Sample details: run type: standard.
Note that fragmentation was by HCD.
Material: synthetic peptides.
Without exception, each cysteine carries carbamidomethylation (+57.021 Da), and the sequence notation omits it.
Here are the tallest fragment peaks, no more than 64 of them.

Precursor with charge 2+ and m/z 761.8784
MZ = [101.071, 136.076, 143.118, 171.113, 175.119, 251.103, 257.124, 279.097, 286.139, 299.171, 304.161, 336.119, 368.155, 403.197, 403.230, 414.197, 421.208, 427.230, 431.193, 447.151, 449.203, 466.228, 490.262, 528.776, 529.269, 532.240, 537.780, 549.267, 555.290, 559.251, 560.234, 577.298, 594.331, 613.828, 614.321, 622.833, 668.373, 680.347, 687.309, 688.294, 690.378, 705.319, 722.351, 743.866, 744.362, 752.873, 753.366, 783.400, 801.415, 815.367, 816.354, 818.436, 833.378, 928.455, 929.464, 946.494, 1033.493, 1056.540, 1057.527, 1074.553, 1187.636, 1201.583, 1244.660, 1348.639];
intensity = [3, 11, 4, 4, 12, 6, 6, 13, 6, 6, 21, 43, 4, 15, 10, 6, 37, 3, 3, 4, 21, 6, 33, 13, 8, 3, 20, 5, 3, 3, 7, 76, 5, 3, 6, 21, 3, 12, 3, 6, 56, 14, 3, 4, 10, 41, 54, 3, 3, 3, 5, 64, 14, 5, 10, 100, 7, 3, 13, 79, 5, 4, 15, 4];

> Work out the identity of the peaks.
175.119 -> y1 +R | 304.161 -> y2 +E | 403.230 -> y3 +V | 490.262 -> y4 +S | 577.298 -> y5 +S | 690.378 -> y6 +L | 818.436 -> y7 +Q | 946.494 -> y8 +Q | 1074.553 -> y9 +Q | 537.780 -> y9 2+ | 1187.636 -> y10 +L | 1244.660 -> y11 +G | 622.833 -> y11 2+ | 680.347 -> y12 2+ +D | 279.097 -> b2 +YD | 336.119 -> b3 +G | 449.203 -> b4 +L | 705.319 -> b6 +QQ | 833.378 -> b7 +Q | 1033.493 -> b9 +LS | 1348.639 -> b12 +SVE | 801.415 -> y7-NH3 | 929.464 -> y8-NH3 | 1056.540 -> y9-H2O | 1057.527 -> y9-NH3 | 528.776 -> y9-H2O 2+ | 529.269 -> y9-NH3 2+ | 613.828 -> y11-H2O 2+ | 614.321 -> y11-NH3 2+ | 431.193 -> b4-H2O | 559.251 -> b5-H2O | 560.234 -> b5-NH3 | 687.309 -> b6-H2O | 688.294 -> b6-NH3 | 815.367 -> b7-H2O | 816.354 -> b7-NH3 | 928.455 -> b8-H2O | 1201.583 -> b11-H2O | 251.103 -> a2 | 421.208 -> a4 | 752.873 -> precursor-H2O 2+ | 753.366 -> precursor-NH3 2+ | 143.118 -> int. GL-CO | 171.113 -> int. GL | 257.124 -> int. QQ | 286.139 -> int. DGL | 299.171 -> int. GLQ | 414.197 -> int. DGLQ | 427.230 -> int. GLQQ | 101.071 -> immonium Q | 136.076 -> immonium Y

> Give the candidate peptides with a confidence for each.
1) YDGLQQQLSSVER (secure, 99%)

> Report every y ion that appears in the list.
y1, y2, y3, y4, y5, y6, y7, y8, y9, y10, y11 and y12.

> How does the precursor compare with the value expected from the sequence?
Compared with the calculated m/z (761.8784), the error amounts to -0.1 ppm.

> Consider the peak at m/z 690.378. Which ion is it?
The peak at m/z 690.378 is the ion y6, which here means the last 6 residues (LSSVER), charge 1+.

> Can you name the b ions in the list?
b2, b3, b4, b6, b7, b9 and b12.